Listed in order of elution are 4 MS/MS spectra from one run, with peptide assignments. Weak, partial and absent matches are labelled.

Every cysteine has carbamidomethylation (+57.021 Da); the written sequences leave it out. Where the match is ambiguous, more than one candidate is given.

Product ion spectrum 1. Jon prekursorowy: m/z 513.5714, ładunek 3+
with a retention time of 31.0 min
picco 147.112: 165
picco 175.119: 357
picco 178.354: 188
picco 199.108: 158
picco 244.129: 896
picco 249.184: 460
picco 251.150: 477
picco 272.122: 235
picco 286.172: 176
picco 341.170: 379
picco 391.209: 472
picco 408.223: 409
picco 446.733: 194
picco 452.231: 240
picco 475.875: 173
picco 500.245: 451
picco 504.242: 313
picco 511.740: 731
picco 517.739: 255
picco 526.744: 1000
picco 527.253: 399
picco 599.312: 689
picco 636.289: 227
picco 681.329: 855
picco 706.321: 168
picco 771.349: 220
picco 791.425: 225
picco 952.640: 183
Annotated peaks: no assignments
Shortlist: unidentified

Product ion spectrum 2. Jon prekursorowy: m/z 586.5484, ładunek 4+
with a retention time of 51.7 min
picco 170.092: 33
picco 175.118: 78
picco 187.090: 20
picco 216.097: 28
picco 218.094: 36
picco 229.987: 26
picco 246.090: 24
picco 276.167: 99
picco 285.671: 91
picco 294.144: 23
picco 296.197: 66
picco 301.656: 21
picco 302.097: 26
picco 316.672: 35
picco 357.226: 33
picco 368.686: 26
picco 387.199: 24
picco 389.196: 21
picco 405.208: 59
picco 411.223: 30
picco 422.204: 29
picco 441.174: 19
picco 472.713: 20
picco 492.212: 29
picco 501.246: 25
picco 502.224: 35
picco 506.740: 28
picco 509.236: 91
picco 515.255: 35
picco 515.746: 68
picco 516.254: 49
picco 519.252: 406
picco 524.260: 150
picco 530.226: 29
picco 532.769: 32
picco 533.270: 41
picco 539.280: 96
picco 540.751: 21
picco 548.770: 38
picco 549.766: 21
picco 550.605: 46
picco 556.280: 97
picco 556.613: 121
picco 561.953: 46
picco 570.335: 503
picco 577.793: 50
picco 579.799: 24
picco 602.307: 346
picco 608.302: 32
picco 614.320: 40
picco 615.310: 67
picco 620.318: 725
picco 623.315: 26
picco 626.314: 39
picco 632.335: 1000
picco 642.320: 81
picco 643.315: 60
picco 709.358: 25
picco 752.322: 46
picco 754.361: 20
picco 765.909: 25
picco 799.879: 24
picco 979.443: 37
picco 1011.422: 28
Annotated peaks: no assignments
Shortlist: no confident match

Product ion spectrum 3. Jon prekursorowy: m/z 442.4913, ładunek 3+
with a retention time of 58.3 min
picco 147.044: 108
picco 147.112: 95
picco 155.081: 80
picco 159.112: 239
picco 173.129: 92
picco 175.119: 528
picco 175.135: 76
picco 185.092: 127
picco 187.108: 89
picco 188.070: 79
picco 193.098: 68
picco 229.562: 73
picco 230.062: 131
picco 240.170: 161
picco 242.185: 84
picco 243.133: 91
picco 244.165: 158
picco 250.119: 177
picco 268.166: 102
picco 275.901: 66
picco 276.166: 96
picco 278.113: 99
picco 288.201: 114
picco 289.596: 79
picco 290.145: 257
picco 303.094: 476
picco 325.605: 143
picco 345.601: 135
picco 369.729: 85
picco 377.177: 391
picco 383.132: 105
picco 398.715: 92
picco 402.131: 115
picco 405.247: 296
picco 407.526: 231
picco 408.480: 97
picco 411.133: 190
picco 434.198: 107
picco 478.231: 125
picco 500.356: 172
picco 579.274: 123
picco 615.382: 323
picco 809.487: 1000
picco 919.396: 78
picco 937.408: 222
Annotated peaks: no assignments
Shortlist: not identified

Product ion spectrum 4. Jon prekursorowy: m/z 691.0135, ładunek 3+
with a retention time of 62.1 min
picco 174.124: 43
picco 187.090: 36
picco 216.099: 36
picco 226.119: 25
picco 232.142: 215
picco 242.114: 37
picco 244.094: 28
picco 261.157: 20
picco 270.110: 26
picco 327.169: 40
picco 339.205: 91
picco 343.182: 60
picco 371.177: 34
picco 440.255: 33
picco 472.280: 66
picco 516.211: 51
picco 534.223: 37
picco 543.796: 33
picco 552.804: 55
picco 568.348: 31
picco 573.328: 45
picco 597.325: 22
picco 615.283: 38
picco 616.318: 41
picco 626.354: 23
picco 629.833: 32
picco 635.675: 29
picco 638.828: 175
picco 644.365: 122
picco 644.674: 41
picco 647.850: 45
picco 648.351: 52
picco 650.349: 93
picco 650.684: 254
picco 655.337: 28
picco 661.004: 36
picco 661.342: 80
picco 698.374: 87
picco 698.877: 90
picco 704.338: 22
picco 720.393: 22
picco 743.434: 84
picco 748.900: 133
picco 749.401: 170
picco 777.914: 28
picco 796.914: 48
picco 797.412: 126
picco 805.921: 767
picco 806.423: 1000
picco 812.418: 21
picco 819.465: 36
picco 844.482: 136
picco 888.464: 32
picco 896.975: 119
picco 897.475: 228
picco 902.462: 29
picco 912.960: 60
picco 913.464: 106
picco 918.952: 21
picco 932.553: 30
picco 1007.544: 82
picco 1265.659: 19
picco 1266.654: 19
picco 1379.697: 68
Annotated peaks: no assignments
Shortlist: none found

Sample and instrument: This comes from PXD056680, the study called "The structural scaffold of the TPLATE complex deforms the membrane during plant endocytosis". Sample from Arabidopsis thaliana. The digesting enzyme was trypsin.